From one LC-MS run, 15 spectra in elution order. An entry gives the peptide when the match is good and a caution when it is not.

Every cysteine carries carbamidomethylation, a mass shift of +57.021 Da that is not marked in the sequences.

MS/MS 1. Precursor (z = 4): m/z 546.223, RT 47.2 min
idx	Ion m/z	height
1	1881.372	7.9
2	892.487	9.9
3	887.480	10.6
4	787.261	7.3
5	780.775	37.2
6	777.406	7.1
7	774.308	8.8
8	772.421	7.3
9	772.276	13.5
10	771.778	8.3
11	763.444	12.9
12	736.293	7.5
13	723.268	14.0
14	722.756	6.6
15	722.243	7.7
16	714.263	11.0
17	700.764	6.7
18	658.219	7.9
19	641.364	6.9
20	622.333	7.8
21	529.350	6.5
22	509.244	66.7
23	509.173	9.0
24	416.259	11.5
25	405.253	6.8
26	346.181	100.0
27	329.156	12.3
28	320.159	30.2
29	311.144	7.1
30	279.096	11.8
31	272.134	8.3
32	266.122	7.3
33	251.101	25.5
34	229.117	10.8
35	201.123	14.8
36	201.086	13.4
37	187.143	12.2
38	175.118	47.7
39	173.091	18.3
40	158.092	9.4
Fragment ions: {"y1": 175.118, "y3": 346.181, "y4": 509.244, "y5": 622.333, "b2": 229.117, "b6": 787.261, "b11++": 723.268, "b12++": 780.775, "y1-NH3": 158.092, "y2-NH3": 272.134, "y3-NH3": 329.156, "b11-H2O++": 714.263, "b12-H2O++": 771.778, "b12-NH3++": 772.276, "a2": 201.123, "int(HQ)": 266.122}
First choice: VEQNYDHQTYEDLYGNR with a calcium ion in place of two protons (+37.947 Da); the site is not settled, 0.40

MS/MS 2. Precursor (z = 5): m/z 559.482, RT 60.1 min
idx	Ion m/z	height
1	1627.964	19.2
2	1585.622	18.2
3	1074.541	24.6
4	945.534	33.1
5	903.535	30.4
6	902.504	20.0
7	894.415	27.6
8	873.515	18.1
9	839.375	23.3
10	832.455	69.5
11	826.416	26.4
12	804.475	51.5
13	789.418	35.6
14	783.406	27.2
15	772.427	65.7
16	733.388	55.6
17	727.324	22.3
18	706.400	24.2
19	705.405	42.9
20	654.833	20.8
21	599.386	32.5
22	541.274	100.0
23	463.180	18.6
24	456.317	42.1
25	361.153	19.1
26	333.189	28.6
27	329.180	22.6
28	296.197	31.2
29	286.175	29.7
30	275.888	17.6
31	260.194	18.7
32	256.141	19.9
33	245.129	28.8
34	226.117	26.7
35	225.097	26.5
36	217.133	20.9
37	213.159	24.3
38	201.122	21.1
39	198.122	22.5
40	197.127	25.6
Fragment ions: {"y4++": 256.141, "y7": 826.416, "y12++": 727.324, "y14++": 839.375, "b8": 789.418, "b9": 902.504}
First choice: AVGPHDVLIVISHCGICHSDIHQAR isolated at M+2, 0.90

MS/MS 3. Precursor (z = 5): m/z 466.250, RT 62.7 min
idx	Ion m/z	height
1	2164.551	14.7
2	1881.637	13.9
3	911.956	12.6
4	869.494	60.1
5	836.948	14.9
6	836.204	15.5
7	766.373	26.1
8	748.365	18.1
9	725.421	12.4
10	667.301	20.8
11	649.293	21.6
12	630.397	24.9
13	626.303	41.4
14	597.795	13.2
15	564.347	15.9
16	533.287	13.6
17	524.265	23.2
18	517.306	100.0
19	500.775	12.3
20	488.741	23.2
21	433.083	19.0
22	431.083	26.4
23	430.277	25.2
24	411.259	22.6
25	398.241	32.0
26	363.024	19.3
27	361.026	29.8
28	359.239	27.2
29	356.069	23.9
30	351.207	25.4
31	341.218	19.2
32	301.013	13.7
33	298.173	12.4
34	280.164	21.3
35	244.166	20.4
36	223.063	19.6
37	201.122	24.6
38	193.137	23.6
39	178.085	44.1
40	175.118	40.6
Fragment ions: {"y1": 175.118, "y4": 564.347, "y5++": 351.207, "y7": 869.494, "b3": 298.173, "b4": 411.259, "b3-H2O": 280.164}
First choice: LPSLMPGAGHLVHM[Oxidation]PAHIYIR isolated at M+1, 0.40 or LPSLM[Oxidation]PGAGHLVHMPAHIYIR isolated at M+1, 0.40 or LPSLMP[Oxidation]GAGHLVHMPAHIYIR isolated at M+1, 0.05
Same sequence; the site is what is uncertain.

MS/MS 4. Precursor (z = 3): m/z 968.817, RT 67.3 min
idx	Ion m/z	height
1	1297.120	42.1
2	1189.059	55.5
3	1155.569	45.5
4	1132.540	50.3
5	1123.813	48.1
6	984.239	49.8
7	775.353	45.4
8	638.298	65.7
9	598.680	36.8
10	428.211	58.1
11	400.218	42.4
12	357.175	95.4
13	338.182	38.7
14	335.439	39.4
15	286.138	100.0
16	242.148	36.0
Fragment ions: {"y2": 338.182, "y4": 638.298, "y5": 775.353, "y19++": 1132.540, "b3": 286.138, "b4": 357.175, "b5": 428.211, "a5": 400.218, "int(VAA)": 242.148}
First choice: ADVAAVLGAPDKIVEANDHEIHHYYR isolated at M+1, 0.90

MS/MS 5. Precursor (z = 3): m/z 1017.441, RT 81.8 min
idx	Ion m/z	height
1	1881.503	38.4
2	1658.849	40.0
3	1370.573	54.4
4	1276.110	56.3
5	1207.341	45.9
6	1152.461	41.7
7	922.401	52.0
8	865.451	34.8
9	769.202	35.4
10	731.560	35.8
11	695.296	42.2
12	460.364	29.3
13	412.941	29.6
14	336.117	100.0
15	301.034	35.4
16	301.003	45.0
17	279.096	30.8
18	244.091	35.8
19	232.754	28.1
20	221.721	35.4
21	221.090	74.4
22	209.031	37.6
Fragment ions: {"y5": 695.296, "y7": 922.401, "y9": 1152.461, "y11": 1370.573, "b2": 221.090, "b3": 336.117}
First choice: GYDQPLNDLHNQFHAFDDNLCCVEK isolated at M+1, 0.85

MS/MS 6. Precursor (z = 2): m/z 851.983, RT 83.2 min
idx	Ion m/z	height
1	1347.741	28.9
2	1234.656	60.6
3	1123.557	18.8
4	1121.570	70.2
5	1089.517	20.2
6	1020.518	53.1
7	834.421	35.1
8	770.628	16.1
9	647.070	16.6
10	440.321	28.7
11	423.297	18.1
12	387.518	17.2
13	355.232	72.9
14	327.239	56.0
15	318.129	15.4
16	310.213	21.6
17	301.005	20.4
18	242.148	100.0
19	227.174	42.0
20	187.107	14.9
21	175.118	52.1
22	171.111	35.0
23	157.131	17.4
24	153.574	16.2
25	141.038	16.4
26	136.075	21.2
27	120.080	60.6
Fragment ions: {"y1": 175.118, "y7": 834.421, "y9": 1020.518, "y10": 1121.570, "y11": 1234.656, "y12": 1347.741, "b2": 171.111, "b3": 242.148, "b4": 355.232, "a4": 327.239, "int(SV)": 187.107, "int(IL)": 227.174, "immonium F": 120.080}
First choice: LGAILLTSVVNNGQFR isolated at M+1, 0.99

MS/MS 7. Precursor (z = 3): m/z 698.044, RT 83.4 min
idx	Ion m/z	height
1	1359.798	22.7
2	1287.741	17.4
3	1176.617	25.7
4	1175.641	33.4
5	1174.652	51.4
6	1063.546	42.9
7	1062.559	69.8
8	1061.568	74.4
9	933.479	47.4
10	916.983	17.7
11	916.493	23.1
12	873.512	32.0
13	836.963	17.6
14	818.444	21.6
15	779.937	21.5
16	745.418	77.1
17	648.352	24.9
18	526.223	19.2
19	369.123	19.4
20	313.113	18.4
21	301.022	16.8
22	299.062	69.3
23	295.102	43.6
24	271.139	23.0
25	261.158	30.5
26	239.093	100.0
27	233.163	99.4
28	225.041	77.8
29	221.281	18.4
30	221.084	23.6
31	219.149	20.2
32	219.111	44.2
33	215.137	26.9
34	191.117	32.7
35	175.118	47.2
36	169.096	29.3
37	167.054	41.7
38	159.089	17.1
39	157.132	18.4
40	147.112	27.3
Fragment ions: {"y1": 175.118, "y7": 745.418, "y8": 873.512, "y10": 1061.568, "y11": 1174.652, "y12": 1287.741, "y17++": 836.963, "b2": 261.158, "a2": 233.163, "int(GAAA)": 271.139}
First choice: IFGTDGAAALLGMKPTTLASR isolated at M+1, 0.90

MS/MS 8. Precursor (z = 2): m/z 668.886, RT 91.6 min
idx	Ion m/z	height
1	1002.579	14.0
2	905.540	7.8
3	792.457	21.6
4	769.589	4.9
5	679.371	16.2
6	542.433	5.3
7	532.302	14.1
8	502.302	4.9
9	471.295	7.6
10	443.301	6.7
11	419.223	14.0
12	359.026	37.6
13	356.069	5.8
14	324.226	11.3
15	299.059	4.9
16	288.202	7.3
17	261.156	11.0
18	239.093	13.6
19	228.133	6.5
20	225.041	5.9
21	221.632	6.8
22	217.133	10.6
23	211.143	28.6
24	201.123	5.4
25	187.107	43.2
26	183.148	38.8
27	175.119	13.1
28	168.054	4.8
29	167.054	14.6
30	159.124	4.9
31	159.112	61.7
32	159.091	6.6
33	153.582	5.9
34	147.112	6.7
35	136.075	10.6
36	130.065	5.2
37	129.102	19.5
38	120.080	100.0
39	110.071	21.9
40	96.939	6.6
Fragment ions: {"y1": 147.112, "y2": 261.156, "y4": 419.223, "y5": 532.302, "y6": 679.371, "y7": 792.457, "y8": 905.540, "y9": 1002.579, "b2": 187.107, "y1-H2O": 129.102, "a2": 159.112, "int(PI-CO)": 183.148, "int(PI)": 211.143, "int(PIL)": 324.226, "int(FPIL)": 471.295, "immonium F": 120.080}
First choice: SVFPILFLGTNK isolated at M+1, 0.99

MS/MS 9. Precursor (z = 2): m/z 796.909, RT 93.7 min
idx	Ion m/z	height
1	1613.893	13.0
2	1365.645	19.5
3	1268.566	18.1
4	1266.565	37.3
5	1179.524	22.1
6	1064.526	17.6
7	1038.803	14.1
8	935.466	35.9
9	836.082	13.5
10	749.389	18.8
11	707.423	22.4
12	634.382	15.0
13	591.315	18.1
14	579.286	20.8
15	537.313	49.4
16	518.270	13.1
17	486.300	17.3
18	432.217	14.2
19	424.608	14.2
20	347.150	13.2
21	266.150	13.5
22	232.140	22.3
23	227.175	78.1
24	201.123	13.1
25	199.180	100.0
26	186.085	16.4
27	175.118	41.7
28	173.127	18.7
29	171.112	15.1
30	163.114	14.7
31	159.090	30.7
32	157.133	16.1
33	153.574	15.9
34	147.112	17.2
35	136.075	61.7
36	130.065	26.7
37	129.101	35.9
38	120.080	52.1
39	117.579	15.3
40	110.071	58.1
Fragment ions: {"y1": 175.118, "y2": 232.140, "y4": 432.217, "y5": 579.286, "y7": 749.389, "y8": 935.466, "y10": 1179.524, "y11": 1266.565, "y12": 1365.645, "b2": 227.175, "a2": 199.180, "int(GL)": 171.112, "immonium F": 120.080, "immonium W": 159.090}
First choice: LLVSDEWGLFAEGR isolated at M+1, 0.99

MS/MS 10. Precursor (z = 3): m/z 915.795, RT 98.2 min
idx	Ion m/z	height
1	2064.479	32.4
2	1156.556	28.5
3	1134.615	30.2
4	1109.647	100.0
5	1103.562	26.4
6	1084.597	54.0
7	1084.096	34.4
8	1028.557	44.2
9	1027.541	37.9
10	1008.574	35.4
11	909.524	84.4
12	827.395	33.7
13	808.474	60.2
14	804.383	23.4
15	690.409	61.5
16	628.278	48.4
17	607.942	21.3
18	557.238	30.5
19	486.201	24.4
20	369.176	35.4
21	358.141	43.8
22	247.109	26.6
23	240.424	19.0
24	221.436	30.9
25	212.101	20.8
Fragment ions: {"y7": 808.474, "y8": 909.524, "y10": 1109.647, "b2": 247.109, "int(PME)": 358.141, "int(PVGD)": 369.176, "int(PMEQ)": 486.201, "int(PMEQA)": 557.238, "int(PMEQAA)": 628.278}
First choice: VM[Oxidation]PMEQAAPVGDFFVTVTGNIHVIR isolated at M+1, 0.50

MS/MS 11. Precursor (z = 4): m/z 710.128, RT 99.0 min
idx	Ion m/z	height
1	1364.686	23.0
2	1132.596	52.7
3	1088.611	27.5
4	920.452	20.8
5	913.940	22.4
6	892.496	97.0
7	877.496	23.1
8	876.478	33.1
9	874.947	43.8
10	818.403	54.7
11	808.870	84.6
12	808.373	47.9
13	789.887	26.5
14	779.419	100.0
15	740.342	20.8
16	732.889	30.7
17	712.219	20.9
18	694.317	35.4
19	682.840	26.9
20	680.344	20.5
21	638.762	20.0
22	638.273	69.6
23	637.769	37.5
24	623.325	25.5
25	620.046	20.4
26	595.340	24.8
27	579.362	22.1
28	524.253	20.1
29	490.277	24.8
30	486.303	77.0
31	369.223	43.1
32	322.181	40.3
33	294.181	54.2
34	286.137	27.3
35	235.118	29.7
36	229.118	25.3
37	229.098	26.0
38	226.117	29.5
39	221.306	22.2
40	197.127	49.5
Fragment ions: {"y2": 294.181, "y3++": 197.127, "y9": 1132.596, "y11": 1364.686, "y11++": 682.840, "y13++": 789.887, "y14++": 818.403, "y15++": 874.947, "b5": 524.253, "b6": 623.325, "b7": 680.344, "b8": 779.419, "b9": 892.496, "b11": 1088.611, "int(MP)": 229.098, "int(VE)": 229.118, "int(PH)": 235.118, "int(IGD)": 286.137, "int(PHVGV)": 490.277}
First choice: AAFPHVGVLPVIGDVTMPERVEEVFK isolated at M+1, 0.90

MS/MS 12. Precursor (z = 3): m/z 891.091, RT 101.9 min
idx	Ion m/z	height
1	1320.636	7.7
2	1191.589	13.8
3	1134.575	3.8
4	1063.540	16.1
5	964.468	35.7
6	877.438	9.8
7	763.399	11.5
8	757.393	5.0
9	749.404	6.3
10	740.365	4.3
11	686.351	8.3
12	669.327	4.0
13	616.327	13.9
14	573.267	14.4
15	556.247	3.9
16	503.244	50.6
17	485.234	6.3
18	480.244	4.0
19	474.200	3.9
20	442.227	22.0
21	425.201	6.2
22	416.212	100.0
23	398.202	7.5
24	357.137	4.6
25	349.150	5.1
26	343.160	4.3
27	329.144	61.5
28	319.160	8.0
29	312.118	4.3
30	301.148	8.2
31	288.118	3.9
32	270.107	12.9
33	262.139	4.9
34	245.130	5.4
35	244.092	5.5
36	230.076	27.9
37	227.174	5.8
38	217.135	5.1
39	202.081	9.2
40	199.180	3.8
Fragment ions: {"y2": 262.139, "y3": 319.160, "y4": 416.212, "y5": 503.244, "y6": 616.327, "y7": 763.399, "y8": 877.438, "y9": 964.468, "y10": 1063.540, "y11": 1134.575, "y12": 1191.589, "y13": 1320.636, "b2": 230.076, "b3": 329.144, "b4": 442.227, "b5": 573.267, "b6": 686.351, "b7": 757.393, "y4-H2O": 398.202, "y5-H2O": 485.234, "b3-NH3": 312.118, "b4-NH3": 425.201, "b6-NH3": 669.327, "b7-NH3": 740.365, "a2": 202.081, "a3": 301.148, "int(LM-CO)": 217.135, "int(LM)": 245.130, "int(PGD)": 270.107, "int(SNF)": 349.150, "int(SPGD)": 357.137}
First choice: NDVLMLASSGTGGM[Oxidation]EGAVSNFLSPGDK isolated at M+1, 0.90

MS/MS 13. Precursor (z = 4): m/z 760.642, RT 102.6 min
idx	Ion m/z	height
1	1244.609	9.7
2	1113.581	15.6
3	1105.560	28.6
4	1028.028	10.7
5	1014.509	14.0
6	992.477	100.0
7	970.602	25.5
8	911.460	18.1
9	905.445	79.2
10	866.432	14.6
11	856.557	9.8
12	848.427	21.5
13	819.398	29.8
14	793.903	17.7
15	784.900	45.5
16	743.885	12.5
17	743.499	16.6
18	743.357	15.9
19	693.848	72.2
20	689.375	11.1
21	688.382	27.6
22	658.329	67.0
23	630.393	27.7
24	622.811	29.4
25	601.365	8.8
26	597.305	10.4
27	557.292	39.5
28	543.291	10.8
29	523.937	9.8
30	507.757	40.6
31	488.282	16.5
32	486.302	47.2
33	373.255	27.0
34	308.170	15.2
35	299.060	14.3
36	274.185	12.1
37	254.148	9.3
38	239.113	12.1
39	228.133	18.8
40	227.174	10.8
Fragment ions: {"y2": 274.185, "y3": 373.255, "y4": 488.282, "y5": 601.365, "y7": 848.427, "y8": 905.445, "y9": 992.477, "y10": 1105.560, "b2": 227.174, "b9": 1014.509, "b9++": 507.757, "b10": 1113.581, "b10++": 557.292, "b11": 1244.609, "b11++": 622.811, "b12++": 658.329, "b13++": 693.848, "b15++": 793.903, "b15-H2O++": 784.900, "b16-H2O++": 866.432, "int(IGH)": 308.170}
First choice: IIGHHNVENVMAAVTYALLSGCSLDVVR isolated at M+1, 0.99

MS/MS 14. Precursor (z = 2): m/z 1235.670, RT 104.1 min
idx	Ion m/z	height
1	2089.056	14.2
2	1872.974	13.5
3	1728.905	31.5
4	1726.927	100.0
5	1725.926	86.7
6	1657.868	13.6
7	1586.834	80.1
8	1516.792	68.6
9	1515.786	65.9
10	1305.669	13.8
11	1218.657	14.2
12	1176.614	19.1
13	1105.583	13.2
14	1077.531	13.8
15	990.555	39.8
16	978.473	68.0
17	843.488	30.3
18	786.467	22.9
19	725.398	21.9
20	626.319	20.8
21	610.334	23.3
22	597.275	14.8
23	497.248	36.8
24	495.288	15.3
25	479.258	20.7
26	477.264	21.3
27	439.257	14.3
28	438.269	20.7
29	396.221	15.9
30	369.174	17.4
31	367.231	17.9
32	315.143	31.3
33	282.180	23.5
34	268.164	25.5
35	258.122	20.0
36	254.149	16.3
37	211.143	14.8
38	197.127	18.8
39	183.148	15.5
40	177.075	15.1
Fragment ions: {"y5": 477.264, "y8": 786.467, "y9": 843.488, "y10": 990.555, "y11": 1105.583, "y12": 1218.657, "y16": 1586.834, "y17": 1657.868, "y18": 1728.905, "b2": 258.122, "b3": 315.143, "b5-H2O": 497.248, "b6-H2O": 610.334, "int(PGV)": 254.149, "int(GPL)": 268.164, "int(GPLV)": 367.231, "int(PGVD)": 369.174}
First choice: AWGISIIAAPGVDIDFGPLVATSAK isolated at M+1, 0.90

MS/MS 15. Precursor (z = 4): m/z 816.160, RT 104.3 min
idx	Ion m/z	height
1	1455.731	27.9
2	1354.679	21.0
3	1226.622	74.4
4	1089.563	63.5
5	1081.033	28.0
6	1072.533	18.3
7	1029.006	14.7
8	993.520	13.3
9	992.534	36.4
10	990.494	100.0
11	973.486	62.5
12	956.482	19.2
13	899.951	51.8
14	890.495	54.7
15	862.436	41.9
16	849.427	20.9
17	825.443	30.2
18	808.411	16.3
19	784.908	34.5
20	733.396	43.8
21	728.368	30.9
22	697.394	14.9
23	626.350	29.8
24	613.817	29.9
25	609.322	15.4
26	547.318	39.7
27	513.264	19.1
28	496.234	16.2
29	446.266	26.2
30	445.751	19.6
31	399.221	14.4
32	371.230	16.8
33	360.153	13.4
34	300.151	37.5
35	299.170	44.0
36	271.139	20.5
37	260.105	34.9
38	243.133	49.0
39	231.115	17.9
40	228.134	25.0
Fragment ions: {"y4": 446.266, "y5": 547.318, "y6": 733.396, "y7": 862.436, "y8": 990.494, "y9": 1089.563, "y10": 1226.622, "y10++": 613.817, "y11": 1354.679, "y12": 1455.731, "y12++": 728.368, "y13++": 784.908, "y14++": 849.427, "y15++": 899.951, "y16++": 973.486, "y18++": 1081.033, "b2": 243.133, "b3": 300.151, "b4": 399.221, "b5": 513.264, "b6": 626.350, "b8": 825.443, "y9-NH3": 1072.533, "y17-NH3++": 1029.006, "b5-NH3": 496.234, "b6-NH3": 609.322, "b8-NH3": 808.411, "a4": 371.230, "int(NL)": 228.134, "int(GVN)": 271.139, "int(NLA)": 299.170}
First choice: LEGVNLAQM[Oxidation]QSQFTELTQHVQEWTSLAR isolated at M+1, 0.90

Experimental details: Species of origin: Nitrospira moscoviensis. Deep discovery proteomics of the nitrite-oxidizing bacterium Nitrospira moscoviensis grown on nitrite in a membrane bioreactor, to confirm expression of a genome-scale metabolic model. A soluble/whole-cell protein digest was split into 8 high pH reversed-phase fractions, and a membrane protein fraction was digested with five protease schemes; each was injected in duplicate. Conditions of this sample: run type: fraction series; strain: M-1; genome: NZ_CP011801.1; material: cells; medium: NOB mineral salts medium with nitrite; setting: membrane bioreactor, steady state; extract: soluble protein fraction, high pH reversed-phase fractionated; fraction: high pH fraction 8. For digestion, trypsin was used. MS/MS acquired on Q Exactive.